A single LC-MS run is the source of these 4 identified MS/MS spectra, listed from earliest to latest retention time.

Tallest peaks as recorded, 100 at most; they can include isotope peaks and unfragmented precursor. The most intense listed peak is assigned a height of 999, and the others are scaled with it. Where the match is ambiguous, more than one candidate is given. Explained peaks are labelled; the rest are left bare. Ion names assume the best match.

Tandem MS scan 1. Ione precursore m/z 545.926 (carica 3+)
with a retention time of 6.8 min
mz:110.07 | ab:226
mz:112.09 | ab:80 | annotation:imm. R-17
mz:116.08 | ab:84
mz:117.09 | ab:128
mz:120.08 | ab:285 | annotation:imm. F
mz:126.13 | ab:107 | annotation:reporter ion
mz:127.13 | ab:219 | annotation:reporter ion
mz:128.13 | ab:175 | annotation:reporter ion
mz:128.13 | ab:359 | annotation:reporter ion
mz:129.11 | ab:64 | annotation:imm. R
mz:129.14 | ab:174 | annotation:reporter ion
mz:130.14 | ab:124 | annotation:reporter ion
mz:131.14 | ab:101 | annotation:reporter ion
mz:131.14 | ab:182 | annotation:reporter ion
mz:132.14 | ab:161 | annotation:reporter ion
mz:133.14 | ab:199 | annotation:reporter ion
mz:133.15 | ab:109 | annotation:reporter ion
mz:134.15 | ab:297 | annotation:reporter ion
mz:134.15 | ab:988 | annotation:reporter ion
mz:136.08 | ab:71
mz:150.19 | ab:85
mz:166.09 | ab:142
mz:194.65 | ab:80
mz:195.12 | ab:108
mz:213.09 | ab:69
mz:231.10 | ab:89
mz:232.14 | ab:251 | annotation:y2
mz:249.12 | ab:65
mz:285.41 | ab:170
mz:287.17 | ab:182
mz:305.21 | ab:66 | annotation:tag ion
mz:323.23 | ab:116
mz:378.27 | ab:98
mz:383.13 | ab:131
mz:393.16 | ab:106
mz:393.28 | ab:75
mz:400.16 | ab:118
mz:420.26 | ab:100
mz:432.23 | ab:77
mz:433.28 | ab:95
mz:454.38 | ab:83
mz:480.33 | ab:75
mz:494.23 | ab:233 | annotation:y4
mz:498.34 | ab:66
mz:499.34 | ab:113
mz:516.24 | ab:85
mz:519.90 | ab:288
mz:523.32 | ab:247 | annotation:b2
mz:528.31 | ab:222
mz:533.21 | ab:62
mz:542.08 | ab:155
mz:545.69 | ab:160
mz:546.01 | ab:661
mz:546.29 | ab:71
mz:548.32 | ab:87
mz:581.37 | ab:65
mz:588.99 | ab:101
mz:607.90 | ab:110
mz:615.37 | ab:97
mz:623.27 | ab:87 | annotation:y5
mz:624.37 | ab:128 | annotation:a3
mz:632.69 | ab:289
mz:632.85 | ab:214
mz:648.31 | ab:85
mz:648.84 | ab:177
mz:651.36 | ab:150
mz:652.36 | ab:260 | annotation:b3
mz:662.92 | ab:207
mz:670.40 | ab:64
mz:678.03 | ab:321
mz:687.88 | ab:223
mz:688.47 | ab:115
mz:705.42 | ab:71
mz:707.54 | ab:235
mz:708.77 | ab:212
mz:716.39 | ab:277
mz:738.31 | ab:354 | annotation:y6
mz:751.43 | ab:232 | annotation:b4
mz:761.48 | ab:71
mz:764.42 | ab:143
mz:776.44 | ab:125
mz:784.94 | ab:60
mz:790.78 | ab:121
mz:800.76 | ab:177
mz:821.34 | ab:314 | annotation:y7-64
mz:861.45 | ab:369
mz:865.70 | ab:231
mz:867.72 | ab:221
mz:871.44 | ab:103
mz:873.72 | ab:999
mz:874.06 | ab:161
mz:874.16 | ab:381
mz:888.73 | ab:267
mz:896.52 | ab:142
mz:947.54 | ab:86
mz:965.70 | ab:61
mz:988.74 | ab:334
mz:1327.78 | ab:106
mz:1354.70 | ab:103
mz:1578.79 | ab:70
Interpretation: [TMTpro]-AFEVM[Oxidation]DEFDGR
Posterior probability: 0.90
Lower-ranked matches: n/a
Intensity explained: 33%

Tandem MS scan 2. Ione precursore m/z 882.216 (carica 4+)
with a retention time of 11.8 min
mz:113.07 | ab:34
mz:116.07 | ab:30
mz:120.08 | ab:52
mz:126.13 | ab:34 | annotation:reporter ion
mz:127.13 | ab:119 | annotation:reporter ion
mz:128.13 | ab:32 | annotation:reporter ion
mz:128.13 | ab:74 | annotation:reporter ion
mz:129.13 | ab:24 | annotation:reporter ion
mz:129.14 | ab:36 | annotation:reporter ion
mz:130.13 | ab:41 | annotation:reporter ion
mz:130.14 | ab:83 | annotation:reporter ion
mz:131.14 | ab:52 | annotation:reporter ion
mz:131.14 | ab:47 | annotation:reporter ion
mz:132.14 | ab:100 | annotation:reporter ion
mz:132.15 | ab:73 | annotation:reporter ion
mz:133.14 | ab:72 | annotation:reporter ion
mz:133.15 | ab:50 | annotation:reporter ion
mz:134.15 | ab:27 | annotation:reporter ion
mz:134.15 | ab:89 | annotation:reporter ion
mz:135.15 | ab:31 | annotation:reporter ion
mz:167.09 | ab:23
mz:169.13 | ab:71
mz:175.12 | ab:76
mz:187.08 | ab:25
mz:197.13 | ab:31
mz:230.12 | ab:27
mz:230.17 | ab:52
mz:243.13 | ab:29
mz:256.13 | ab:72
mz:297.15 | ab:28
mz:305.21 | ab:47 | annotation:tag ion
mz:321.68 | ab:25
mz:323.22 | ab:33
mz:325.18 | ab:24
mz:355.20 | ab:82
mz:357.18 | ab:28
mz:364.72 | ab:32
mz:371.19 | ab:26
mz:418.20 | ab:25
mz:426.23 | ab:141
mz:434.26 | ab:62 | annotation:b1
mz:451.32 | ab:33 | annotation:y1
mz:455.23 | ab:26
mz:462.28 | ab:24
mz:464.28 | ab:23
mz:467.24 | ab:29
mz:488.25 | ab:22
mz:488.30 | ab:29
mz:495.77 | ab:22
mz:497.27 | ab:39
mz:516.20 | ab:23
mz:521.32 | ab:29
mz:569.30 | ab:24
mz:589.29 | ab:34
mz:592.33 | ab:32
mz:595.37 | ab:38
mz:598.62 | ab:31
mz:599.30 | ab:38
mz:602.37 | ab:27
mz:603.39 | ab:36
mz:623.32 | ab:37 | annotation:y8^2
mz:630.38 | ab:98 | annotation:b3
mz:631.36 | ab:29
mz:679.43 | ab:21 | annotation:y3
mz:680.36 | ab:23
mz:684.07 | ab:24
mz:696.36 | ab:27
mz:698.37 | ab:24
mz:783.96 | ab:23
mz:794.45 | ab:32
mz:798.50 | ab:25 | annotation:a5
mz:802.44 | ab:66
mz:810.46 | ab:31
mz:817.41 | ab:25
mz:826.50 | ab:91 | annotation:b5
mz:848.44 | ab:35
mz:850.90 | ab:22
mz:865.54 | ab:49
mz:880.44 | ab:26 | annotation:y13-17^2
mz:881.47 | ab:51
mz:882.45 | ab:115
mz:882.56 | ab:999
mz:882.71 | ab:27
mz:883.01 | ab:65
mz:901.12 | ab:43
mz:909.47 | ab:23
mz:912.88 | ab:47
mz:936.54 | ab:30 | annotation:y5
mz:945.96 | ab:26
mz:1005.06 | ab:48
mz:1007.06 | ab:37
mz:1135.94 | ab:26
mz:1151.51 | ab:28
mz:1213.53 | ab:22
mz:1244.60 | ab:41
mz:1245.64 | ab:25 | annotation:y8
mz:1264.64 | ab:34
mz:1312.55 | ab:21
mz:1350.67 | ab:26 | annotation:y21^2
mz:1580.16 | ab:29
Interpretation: [TMTpro]-EPVPVPVQEIEIDSTTELDGHQEVEK[TMTpro]
Posterior probability: 0.90
Lower-ranked matches: n/a
Intensity explained: 30%

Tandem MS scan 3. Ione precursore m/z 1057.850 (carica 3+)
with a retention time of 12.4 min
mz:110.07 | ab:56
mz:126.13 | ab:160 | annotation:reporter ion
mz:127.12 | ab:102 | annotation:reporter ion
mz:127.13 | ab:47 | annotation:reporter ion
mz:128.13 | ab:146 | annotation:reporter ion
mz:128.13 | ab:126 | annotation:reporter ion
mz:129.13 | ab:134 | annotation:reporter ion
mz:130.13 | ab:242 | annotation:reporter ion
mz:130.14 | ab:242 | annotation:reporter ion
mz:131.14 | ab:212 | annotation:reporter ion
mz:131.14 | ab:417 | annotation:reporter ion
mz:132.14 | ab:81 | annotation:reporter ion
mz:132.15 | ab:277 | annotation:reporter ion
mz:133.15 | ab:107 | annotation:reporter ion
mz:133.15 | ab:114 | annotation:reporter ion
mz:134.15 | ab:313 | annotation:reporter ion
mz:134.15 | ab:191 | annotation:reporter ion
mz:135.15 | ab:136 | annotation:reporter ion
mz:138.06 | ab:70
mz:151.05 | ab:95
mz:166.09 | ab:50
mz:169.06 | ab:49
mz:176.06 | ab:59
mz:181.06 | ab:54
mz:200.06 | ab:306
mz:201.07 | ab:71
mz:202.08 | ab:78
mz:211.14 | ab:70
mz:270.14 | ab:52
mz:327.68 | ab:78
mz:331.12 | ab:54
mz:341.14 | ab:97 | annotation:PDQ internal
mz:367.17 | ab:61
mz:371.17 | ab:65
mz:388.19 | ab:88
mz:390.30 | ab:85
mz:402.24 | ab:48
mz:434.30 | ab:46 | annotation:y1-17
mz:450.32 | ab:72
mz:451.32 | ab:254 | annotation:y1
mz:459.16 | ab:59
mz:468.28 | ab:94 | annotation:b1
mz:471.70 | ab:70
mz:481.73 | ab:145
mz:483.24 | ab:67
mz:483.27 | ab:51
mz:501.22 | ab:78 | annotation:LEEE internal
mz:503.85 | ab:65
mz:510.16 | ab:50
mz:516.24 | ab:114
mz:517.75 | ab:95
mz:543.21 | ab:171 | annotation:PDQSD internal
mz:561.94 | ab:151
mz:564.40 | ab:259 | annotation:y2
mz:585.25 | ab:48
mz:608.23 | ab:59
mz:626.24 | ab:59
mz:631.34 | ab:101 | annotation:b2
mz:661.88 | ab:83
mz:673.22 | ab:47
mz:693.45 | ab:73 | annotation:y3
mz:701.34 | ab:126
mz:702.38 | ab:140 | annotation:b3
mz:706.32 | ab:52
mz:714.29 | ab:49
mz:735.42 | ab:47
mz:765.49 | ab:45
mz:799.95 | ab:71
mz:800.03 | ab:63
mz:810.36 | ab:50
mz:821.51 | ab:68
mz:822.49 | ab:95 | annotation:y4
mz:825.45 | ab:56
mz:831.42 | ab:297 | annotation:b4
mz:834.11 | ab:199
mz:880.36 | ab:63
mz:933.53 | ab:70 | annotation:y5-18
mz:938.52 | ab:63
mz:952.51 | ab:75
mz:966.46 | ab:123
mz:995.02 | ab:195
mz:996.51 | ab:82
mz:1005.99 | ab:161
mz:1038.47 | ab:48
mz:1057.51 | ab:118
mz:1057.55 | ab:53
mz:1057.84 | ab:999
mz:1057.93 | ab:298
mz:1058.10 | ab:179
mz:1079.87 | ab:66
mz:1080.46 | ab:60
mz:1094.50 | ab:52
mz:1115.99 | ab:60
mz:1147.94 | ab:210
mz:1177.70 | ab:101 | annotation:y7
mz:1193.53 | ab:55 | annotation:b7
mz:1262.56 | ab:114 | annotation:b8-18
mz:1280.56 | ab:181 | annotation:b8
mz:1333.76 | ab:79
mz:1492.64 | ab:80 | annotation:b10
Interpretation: [TMTpro]-YYAEMC[Carbamidomethyl]ASPDQSDTALLEEELK[TMTpro]
Posterior probability: 0.99
Lower-ranked matches: n/a
Intensity explained: 45%

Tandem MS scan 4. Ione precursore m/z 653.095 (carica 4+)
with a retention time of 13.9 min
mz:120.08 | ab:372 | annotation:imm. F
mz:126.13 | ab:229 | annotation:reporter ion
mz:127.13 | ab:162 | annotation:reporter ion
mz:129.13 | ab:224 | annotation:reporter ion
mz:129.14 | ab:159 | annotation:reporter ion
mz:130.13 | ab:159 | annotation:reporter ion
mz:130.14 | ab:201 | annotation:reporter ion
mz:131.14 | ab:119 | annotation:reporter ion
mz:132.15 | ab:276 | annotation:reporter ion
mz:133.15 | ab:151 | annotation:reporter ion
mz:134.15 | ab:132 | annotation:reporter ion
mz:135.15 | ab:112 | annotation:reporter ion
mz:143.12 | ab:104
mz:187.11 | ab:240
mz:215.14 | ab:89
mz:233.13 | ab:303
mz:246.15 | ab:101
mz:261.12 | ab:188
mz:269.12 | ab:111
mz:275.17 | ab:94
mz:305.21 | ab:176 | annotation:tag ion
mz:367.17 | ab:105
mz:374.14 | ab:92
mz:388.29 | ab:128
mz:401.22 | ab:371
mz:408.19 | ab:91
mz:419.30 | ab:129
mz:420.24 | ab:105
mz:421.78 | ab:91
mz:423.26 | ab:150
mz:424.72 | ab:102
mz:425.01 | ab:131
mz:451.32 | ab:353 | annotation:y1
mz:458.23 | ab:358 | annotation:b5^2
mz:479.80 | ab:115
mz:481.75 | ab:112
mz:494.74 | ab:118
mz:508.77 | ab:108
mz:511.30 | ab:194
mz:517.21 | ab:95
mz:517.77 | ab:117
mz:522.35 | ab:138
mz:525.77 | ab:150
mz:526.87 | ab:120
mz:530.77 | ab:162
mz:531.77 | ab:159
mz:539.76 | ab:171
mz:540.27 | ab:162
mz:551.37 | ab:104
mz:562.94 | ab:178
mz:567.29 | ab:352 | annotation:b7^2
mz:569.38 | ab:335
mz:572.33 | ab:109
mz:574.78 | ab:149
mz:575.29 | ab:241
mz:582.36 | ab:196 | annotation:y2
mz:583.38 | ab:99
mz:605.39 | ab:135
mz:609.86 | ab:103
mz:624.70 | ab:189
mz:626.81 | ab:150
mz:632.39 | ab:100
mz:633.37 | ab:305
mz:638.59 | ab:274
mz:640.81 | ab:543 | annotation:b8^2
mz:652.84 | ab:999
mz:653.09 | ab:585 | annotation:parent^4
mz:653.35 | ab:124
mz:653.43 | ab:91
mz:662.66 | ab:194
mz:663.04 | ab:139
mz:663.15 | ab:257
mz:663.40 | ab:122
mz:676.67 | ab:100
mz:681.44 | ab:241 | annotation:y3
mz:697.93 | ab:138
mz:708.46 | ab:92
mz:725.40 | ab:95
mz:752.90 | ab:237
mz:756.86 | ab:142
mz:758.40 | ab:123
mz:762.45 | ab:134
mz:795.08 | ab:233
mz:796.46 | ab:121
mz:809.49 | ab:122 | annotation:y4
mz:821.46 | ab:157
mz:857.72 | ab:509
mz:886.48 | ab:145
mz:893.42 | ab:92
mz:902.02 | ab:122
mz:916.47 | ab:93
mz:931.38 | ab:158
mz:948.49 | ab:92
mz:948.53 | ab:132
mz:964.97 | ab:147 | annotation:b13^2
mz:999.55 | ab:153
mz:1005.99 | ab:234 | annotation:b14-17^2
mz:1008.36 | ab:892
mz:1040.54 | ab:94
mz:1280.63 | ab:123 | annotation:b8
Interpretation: [TMTpro]-HNIMDFAM[Oxidation]PYFIQVMK[TMTpro]
Posterior probability: 0.95
Lower-ranked matches: n/a
Intensity explained: 30%

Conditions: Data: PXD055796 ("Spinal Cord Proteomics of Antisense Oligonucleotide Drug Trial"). This sample is of Homo sapiens origin. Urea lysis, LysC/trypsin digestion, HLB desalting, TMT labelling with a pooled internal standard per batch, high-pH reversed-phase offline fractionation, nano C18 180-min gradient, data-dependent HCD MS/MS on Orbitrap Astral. The sample: run type: fraction series; material: spinal cord tissue; extract: high-pH reversed-phase peptide fraction; fraction: 49. Digestion enzyme: trypsin. Fragmentation by HCD; spectra measured on Orbitrap Astral.